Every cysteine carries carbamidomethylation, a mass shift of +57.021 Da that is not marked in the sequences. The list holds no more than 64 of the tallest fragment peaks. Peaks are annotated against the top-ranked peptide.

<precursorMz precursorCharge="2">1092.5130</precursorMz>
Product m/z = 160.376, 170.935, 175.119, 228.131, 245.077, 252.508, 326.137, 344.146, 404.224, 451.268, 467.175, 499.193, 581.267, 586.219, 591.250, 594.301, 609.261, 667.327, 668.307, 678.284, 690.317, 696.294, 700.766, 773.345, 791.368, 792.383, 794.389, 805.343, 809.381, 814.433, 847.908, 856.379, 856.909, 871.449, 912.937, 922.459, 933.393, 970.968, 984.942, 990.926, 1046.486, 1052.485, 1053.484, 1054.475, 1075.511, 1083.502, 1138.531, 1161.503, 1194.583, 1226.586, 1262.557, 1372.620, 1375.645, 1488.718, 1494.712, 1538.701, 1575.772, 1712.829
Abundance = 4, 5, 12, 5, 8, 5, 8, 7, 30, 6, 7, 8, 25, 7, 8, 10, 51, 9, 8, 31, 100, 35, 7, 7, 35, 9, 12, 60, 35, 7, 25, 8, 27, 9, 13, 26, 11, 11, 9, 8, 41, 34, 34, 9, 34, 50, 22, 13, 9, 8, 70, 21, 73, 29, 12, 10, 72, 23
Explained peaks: 175.119 [y1 +R]; 404.224 [y3 +QT]; 690.317 [y6 +GND]; 805.343 [y7 +N[Deamidated]]; 933.393 [y8 +Q]; 1046.486 [y9 +L]; 1161.503 [y10 +D]; 581.267 [y10^2]; 1262.557 [y11 +T]; 1375.645 [y12 +I]; 1488.718 [y13 +I]; 1575.772 [y14 +S]; 1712.829 [y15 +H]; 856.909 [y15^2]; 245.077 [b2 +ED]; 344.146 [b3 +V]; 609.261 [b5 +QH]; 696.294 [b6 +S]; 809.381 [b7 +I]; 922.459 [b8 +I]; 1138.531 [b10 +TD]; 1494.712 [b13 +LQN[Deamidated]]; 847.908 [y15-H2O^2]; 326.137 [b3-H2O]; 591.250 [b5-H2O]; 678.284 [b6-H2O]; 791.368 [b7-H2O]; 1083.502 [precursor-H2O^2]; 451.268 [internal HSII]
ID: EDVQHSIITDLQN[Deamidated]GNDQTR
Reliability: 99%
PTMs: deamidation on N13
Formula: C88H142N28O37
Monoisotopic mass: 2183.0091 Da
Error: +1.1 ppm
Share of listed intensity explained: 74%
Backbone bonds with an ion: 14 of 18
Organism: Homo sapiens
Neutral mass: 2183.011 Da

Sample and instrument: Sample: Homo sapiens. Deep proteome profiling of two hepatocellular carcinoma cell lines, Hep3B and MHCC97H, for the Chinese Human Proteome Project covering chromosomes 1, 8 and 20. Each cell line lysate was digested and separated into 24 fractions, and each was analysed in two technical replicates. Sample conditions: run type: fraction series; strain: Hep3B; material: cells; health: hepatocellular carcinoma; method: Q Exactive, data-dependent LC-MS/MS; fraction: fraction 19. Method used for fragmentation: HCD.